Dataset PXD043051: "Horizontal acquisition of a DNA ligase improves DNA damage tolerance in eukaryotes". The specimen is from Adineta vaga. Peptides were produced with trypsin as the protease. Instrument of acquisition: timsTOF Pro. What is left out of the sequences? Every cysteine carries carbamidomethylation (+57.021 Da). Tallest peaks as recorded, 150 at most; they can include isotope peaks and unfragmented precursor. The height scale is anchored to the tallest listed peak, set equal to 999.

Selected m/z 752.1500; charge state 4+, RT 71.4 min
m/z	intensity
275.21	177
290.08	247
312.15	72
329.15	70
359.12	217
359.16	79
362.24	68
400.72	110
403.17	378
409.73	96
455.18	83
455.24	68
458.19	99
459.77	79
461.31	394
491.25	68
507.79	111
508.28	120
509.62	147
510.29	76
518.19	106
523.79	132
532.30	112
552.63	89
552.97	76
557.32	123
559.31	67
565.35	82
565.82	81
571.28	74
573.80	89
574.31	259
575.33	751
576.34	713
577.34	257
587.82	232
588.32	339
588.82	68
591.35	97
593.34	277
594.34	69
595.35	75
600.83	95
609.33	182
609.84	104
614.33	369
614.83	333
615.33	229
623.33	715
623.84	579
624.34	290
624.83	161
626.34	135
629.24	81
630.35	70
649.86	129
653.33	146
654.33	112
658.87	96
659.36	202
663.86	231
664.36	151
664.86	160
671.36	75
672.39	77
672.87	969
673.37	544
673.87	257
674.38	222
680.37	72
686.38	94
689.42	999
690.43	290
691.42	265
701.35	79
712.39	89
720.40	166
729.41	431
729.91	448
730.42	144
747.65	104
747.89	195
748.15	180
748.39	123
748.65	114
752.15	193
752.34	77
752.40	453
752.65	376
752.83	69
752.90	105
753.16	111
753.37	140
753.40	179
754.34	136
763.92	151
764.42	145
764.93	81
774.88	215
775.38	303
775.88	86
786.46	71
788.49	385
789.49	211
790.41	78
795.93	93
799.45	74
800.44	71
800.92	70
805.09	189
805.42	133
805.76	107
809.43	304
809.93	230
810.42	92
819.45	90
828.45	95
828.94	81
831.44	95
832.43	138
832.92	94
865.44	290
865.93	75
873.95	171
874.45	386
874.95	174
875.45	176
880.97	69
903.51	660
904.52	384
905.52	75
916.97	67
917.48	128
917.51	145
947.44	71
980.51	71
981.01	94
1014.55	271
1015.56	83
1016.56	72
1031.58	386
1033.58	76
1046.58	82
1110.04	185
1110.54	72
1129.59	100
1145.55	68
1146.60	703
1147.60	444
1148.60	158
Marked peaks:
275.21 → y2
362.24 → y3
461.31 → y4
689.42 → y6
788.49 → y7
903.51 → y8
1031.58 → y9
1146.60 → y10
573.80 → y10²⁺
630.35 → y11²⁺
774.88 → y13²⁺
831.44 → y14²⁺
880.97 → y15²⁺
980.51 → y17²⁺
805.09 → y21³⁺
593.34 → b5
409.73 → b7²⁺
917.51 → b8
1046.58 → b9
523.79 → b9²⁺
587.82 → b10²⁺
623.33 → b11²⁺
672.87 → b12²⁺
729.41 → b13²⁺
809.43 → b14²⁺
873.95 → b15²⁺
559.31 → y5-NH3
1014.55 → y9-NH3
507.79 → y9-NH3²⁺
1129.59 → y10-NH3
575.33 → b5-H2O
672.39 → b6-H2O
400.72 → b7-H2O²⁺
614.33 → b11-H2O²⁺
663.86 → b12-H2O²⁺
720.40 → b13-H2O²⁺
800.92 → b14-NH3²⁺
865.44 → b15-NH3²⁺
747.65 → prec-H2O⁴⁺
747.89 → prec-NH3⁴⁺
752.15 → prec⁴⁺
290.08 → int CE
329.15 → int EQA
359.12 → int DQD
403.17 → int LCE
458.19 → int DQDV
518.19 → int CEID
653.33 → int PQVEQA
594.34 → b5 M+1
614.83 → b11-H2O²⁺ M+1
615.33 → b11-H2O²⁺ M+2
623.84 → b11²⁺ M+1
624.34 → b11²⁺ M+2
624.83 → b11²⁺ M+3
654.33 → int PQVEQA M+1
664.36 → b12-H2O²⁺ M+1
664.86 → b12-H2O²⁺ M+2
673.37 → b12²⁺ M+1
673.87 → b12²⁺ M+2
674.38 → b12²⁺ M+3
690.43 → y6 M+1
729.91 → b13²⁺ M+1
730.42 → b13²⁺ M+2
748.15 → prec-NH3⁴⁺ M+1
748.39 → prec-NH3⁴⁺ M+2
748.65 → prec-NH3⁴⁺ M+3
752.40 → prec⁴⁺ M+1
752.65 → prec⁴⁺ M+2
752.90 → prec⁴⁺ M+3
775.38 → y13²⁺ M+1
775.88 → y13²⁺ M+2
789.49 → y7 M+1
805.42 → y21³⁺ M+1
805.76 → y21³⁺ M+2
809.93 → b14²⁺ M+1
904.52 → y8 M+1
905.52 → y8 M+2
981.01 → y17²⁺ M+1
1015.56 → y9-NH3 M+1
1016.56 → y9-NH3 M+2
1147.60 → y10 M+1
1148.60 → y10 M+2
Candidate sequences:
1. EVVKHPQVEQAVLCEIDQDVIDVSKK [99%]
Modifications: only the fixed ones
Elemental formula: C130H217N35O44S
Precursor error: +5.6 ppm